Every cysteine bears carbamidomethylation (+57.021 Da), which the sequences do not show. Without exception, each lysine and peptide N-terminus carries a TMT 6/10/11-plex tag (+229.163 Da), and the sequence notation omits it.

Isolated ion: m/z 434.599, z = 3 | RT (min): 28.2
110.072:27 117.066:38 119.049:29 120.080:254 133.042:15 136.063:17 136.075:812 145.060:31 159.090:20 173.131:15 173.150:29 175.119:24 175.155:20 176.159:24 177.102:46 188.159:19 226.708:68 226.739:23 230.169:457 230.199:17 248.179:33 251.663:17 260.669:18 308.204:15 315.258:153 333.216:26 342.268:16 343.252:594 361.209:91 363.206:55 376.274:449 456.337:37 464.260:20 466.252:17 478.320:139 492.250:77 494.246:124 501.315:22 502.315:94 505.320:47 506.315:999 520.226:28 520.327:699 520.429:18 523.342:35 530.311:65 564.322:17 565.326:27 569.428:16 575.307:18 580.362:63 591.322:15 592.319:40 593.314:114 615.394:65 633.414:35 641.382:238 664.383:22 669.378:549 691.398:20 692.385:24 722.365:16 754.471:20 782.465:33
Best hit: LYYLSGK (confidence 95%)
Chemical formula: C57[13C]8H102N10[15N]2O15 | Bond coverage: 5 of 6 | Stretches of unproven order: S5-G6
Ions assigned:
y(1): 376.274
y(3): 520.327
y(3)++: 260.669
y(4): 633.414
b(1): 343.252
b(2): 506.315
b(3): 669.378
b(4): 782.465
y(3)-H2O: 502.315
y(3)-H2O++: 251.663
y(4)-H2O: 615.394
y(4)-H2O++: 308.204
a(1): 315.258
a(2): 478.320
a(3): 641.382
a(4): 754.471
SG-CO internal: 117.066
SG internal: 145.060
immonium Y: 136.075
intact tag: 230.169

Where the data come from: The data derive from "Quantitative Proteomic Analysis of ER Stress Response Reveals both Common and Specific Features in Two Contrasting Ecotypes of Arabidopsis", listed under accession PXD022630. Sample origin: Arabidopsis thaliana. Sample conditions: material: whole seedlings. Digested with trypsin. For these measurements the instrument was Q Exactive and fragmentation was done by HCD.